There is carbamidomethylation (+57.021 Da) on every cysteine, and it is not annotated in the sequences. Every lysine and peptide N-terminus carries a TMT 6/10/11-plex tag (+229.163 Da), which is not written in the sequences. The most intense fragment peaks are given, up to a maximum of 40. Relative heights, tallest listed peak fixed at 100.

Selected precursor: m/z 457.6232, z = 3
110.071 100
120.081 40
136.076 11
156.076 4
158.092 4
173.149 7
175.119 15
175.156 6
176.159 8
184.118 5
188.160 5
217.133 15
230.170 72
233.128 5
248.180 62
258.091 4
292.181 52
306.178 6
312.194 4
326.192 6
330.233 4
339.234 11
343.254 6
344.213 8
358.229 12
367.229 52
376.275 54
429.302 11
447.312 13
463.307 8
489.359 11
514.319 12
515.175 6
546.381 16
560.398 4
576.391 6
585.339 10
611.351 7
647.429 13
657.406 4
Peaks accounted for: y1 +K 376.275; y2 +L 489.359; y3 +G 546.381; y4 +T 647.429; b1 +H 367.229; b1^2 184.118; b3 +PF 611.351; b3^2 306.178; a1 339.234; imm H 110.071; imm F 120.081; whole tag 230.170
Shortlist:
* HPFLTGLK 99%
Mods: only the fixed ones
Matched intensity: 55%
Cleavages seen: 6 of 7
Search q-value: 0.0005
Source protein: non-specific serine/threonine protein kinase (AKT1, A0A669EM09)
Position in protein: 200-207
Neutral mass: 1369.848 Da
Order taken from the database: P2-F3

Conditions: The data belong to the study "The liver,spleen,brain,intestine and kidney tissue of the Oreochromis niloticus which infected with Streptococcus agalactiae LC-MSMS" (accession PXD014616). The sample is from Oreochromis niloticus niloticus. The sample: fraction: 10. Cleaved with trypsin. Peptides were fragmented with HCD and the spectra were recorded on Q Exactive.